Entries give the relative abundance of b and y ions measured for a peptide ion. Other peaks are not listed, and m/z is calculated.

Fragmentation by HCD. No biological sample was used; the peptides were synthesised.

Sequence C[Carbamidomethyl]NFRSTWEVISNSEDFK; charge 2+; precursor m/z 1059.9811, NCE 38
1081.452/100 <b8+>
294.181/93 <y2+>
1180.520/52 <b9+>
147.113/41 <y1+>
826.358/30 <y7+>
541.230/25 <b8++>
1293.604/25 <b10+>
409.208/22 <y3+>
625.283/20 <y5+>
952.409/18 <b7+>
578.250/15 <b4+>
739.326/13 <y6+>
939.442/12 <y8+>
275.081/10 <b2+>
590.764/6 <b9++>
766.330/6 <b6+>
538.251/5 <y4+>
665.282/4 <b5+>
1825.781/4 <b15+>

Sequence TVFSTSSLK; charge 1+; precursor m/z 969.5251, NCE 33
769.409/100 <y7+>
434.261/99 <y4+>
201.123/97 <b2+>
622.341/83 <y6+>
535.309/66 <y5+>
347.229/65 <y3+>
348.192/51 <b3+>
147.113/29 <y1+>
435.224/29 <b4+>
260.197/28 <y2+>
536.271/10 <b5+>
623.304/8 <b6+>
868.477/8 <y8+>
710.336/4 <b7+>
823.420/2 <b8+>

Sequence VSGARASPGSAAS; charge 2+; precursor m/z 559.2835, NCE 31
941.480/100 <b11+>
471.244/93 <b11++>
435.725/63 <b10++>
629.337/54 <b7+>
870.443/52 <b10+>
177.087/45 <y2+>
506.762/38 <b12++>
489.230/31 <y6+>
187.108/19 <b2+>
783.411/19 <b9+>
106.050/12 <y1+>
931.459/10 <y11+>
1018.491/10 <y12+>
392.209/8 <b9++>
1012.517/8 <b12+>
542.305/5 <b6+>
248.124/4 <y3+>
315.166/2 <b4+>
363.698/2 <b8++>
402.204/2 <y9++>
576.262/2 <y7+>
803.401/2 <y9+>
335.156/1 <y4+>

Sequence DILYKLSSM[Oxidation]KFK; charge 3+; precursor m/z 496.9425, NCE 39
856.460/100 <y7+>
743.376/87 <y6+>
229.118/72 <b2+>
147.113/63 <y1+>
492.781/63 <y8++>
294.181/49 <y2+>
574.313/37 <y9++>
984.555/29 <y8+>
422.276/28 <y3+>
630.855/25 <y10++>
656.344/22 <y5+>
342.202/9 <b3+>
569.312/7 <y4+>
428.733/6 <y7++>
372.191/4 <y6++>
1147.618/4 <y9+>
534.276/3 <b9++>
746.445/3 <b6+>

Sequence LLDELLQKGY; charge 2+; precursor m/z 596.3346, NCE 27
965.494/100 <y8+>
608.340/38 <y5+>
227.175/37 <b2+>
367.198/32 <y3+>
471.245/29 <b4+>
495.256/22 <y4+>
721.424/21 <y6+>
342.202/18 <b3+>
1078.578/18 <y9+>
584.329/17 <b5+>
850.467/16 <y7+>
239.103/14 <y2+>
182.081/12 <y1+>
1010.588/11 <b9+>
697.413/7 <b6+>
825.472/6 <b7+>
505.798/4 <b9++>
539.793/3 <y9++>
953.567/3 <b8+>

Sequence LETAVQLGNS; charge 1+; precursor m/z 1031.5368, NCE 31
415.219/100 <b4+>
514.287/94 <b5+>
642.346/77 <b6+>
243.134/71 <b2+>
518.257/52 <y5+>
344.182/48 <b3+>
755.430/48 <b7+>
390.198/38 <y4+>
617.325/18 <y6+>
277.114/11 <y3+>

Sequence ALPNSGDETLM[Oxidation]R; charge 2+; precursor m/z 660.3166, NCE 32
568.256/100 <y10++>
924.409/34 <y8+>
1038.452/27 <y9+>
837.377/16 <y7+>
1135.505/15 <y10+>
665.329/13 <y5+>
780.356/7 <y6+>
175.119/6 <y1+>
185.128/6 <b2+>
322.154/4 <y2+>
435.238/4 <y3+>
519.730/2 <y9++>

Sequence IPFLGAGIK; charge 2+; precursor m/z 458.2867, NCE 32
401.745/100 <y8++>
705.429/62 <y7+>
558.361/52 <y6+>
802.482/41 <y8+>
445.277/28 <y5+>
147.113/9 <y1+>
211.144/7 <b2+>
358.213/7 <b3+>
317.218/6 <y3+>
388.255/4 <y4+>
656.377/4 <b7+>
260.197/2 <y2+>

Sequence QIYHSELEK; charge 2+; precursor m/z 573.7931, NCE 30
905.436/100 <y7+>
147.113/87 <y1+>
605.314/73 <y5+>
742.373/49 <y6+>
242.150/37 <b2+>
371.690/25 <y6++>
389.239/24 <y3+>
453.222/24 <y7++>
276.155/23 <y2+>
871.431/17 <b7+>
518.282/8 <y4+>
758.347/7 <b6+>

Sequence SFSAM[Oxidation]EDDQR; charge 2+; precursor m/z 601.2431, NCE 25
967.379/100 <y8+>
484.193/63 <y8++>
235.108/46 <b2+>
809.309/42 <y6+>
662.274/34 <y5+>
880.346/33 <y7+>
303.178/28 <y2+>
405.158/21 <y6++>
322.140/18 <b3+>
533.231/13 <y4+>
440.677/11 <y7++>
557.727/10 <y9++>
418.204/7 <y3+>
540.212/6 <b5+>
899.309/6 <b8+>
175.119/5 <y1+>
393.177/5 <b4+>
669.255/2 <b6+>
784.282/2 <b7+>

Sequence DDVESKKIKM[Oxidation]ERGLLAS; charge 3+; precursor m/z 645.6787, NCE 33
803.453/100 <y14++>
106.050/85 <y1+>
231.061/69 <b2+>
738.932/61 <y13++>
879.975/53 <b15++>
915.478/53 <b8+>
177.087/43 <y2+>
823.433/40 <b14++>
852.987/31 <y15++>
330.130/28 <b3+>
892.456/19 <y8+>
802.394/18 <b7+>
695.416/14 <y12++>
522.290/13 <b9++>
510.779/9 <y9++>
631.368/9 <y11++>
459.172/8 <b4+>
1020.551/8 <y9+>
745.420/7 <y7+>
616.378/4 <y6+>
546.204/3 <b5+>

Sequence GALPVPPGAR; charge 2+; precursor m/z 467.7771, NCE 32
497.283/100 <y5+>
693.404/92 <y7+>
249.145/82 <y5++>
400.230/11 <y4+>
347.206/9 <y7++>
596.352/9 <y6+>
242.150/8 <b3+>
175.119/3 <y1+>
339.203/3 <b4+>
129.066/2 <b2+>
403.748/2 <y8++>
806.488/1 <y8+>

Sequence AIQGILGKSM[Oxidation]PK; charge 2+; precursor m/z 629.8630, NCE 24
537.802/100 <y10++>
776.433/67 <y7+>
663.349/56 <y6+>
946.539/56 <y9+>
370.208/33 <b4+>
483.293/33 <b5+>
244.166/22 <y2+>
313.187/22 <b3+>
596.377/22 <b6+>
1074.598/22 <y10+>
185.128/11 <b2+>
478.233/11 <y4+>
1015.560/11 <b10+>

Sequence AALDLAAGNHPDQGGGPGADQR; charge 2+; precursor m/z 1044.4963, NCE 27
303.178/100 <y2+>
1154.518/83 <y12+>
859.404/33 <y18++>
934.474/33 <b10+>
942.439/33 <y10+>
1785.815/33 <b20+>
1146.554/17 <b12+>
1462.642/17 <y15+>